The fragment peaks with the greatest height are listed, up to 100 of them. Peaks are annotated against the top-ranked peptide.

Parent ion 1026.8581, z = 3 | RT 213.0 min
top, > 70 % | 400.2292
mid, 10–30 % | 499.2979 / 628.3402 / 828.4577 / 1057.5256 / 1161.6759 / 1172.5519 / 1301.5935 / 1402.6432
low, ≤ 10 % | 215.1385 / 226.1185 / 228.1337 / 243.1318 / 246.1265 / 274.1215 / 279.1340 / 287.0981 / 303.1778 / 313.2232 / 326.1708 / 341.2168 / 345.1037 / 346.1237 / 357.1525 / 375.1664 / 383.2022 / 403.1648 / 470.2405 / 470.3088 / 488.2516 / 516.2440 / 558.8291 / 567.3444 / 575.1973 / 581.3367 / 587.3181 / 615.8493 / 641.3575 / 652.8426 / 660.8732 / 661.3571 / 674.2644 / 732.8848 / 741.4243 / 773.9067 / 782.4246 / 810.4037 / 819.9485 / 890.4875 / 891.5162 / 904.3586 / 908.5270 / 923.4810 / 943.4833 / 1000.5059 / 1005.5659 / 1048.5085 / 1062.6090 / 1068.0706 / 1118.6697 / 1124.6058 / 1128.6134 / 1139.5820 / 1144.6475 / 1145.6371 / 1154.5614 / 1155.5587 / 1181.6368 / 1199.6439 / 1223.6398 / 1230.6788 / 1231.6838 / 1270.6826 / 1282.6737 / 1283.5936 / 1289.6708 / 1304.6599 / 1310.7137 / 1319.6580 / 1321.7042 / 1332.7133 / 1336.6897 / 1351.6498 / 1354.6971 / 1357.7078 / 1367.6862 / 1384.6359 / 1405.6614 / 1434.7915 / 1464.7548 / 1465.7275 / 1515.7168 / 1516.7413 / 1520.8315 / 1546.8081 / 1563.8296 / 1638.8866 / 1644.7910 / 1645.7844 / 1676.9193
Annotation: {"303.1778": "y3", "400.2292": "y4", "499.2979": "y5", "628.3402": "y6", "741.4243": "y7", "828.4577": "y8", "943.4833": "y9", "1000.5059": "y10", "1057.5256": "y11", "1172.5519": "y12", "1301.5935": "y13", "1402.6432": "y14", "1515.7168": "y15", "228.1337": "b3", "341.2168": "b4", "641.3575": "b7", "1062.6090": "b10", "1161.6759": "b11", "581.3367": "b11^2", "1321.7042": "b12", "661.3571": "b12^2", "1434.7915": "b13", "1563.8296": "b14", "782.4246": "b14^2", "1676.9193": "b15", "383.2022": "y4-17", "1283.5936": "y13-18", "1384.6359": "y14-18", "1144.6475": "b11-17", "652.8426": "b12-17^2", "1546.8081": "b14-17", "773.9067": "b14-17^2", "313.2232": "a4", "215.1385": "internal IT", "226.1185": "internal PGA", "243.1318": "internal LE", "246.1265": "internal C[+57.0215]L-28", "274.1215": "internal C[+57.0215]L", "326.1708": "internal EVP", "345.1037": "internal DGGD", "346.1237": "internal TED", "403.1648": "internal C[+57.0215]LE"}
Best hit: GVALSNVIHK[+43.0058]VC[+57.0215]LEITEDGGDSIEVPGAR (confidence 0.98)
Modifications: carbamylation on K10 and carbamidomethylation on C12 | Elemental formula: C130H216N38O46S | Share of listed intensity explained: 72% | Bonds covered: 20 of 28 | Protein: Serpin B5 (SERPINB5, P36952) | Residues the ladder does not order: G1-A3, S5-V7, I8-K10, G27-R29

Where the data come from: Origin (species): Homo sapiens. Experimental condition: strain: LoVo. Enzymatic digestion was performed using trypsin. Fragmentation | HCD.